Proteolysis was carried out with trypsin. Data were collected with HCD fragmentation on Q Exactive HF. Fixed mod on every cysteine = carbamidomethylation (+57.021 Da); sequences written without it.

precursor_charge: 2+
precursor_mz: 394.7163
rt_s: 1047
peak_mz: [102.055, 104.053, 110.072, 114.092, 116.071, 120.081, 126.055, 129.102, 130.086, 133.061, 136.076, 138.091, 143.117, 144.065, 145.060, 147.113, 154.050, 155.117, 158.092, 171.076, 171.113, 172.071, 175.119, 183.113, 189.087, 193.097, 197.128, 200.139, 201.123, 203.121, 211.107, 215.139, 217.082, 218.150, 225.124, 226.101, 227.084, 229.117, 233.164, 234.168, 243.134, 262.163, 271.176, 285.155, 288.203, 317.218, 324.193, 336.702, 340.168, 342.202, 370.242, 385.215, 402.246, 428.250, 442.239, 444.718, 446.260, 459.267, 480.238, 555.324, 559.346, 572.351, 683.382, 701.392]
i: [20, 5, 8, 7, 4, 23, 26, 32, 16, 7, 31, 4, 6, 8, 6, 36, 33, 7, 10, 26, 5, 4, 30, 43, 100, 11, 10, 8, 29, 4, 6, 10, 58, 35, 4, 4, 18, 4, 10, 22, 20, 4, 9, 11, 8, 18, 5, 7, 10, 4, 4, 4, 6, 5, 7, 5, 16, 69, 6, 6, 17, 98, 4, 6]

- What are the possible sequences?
  SELGNIR (firm, 99%)

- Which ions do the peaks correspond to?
  175.119: y1 +R
288.203: y2 +I
402.246: y3 +N
459.267: y4 +G
572.351: y5 +L
701.392: y6 +E
217.082: b2 +SE
158.092: y1-NH3
271.176: y2-NH3
385.215: y3-NH3
442.239: y4-NH3
555.324: y5-NH3
683.382: y6-H2O
189.087: a2
285.155: internal LGN
102.055: Imm-E

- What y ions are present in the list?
  y1, y2, y3, y4, y5 and y6.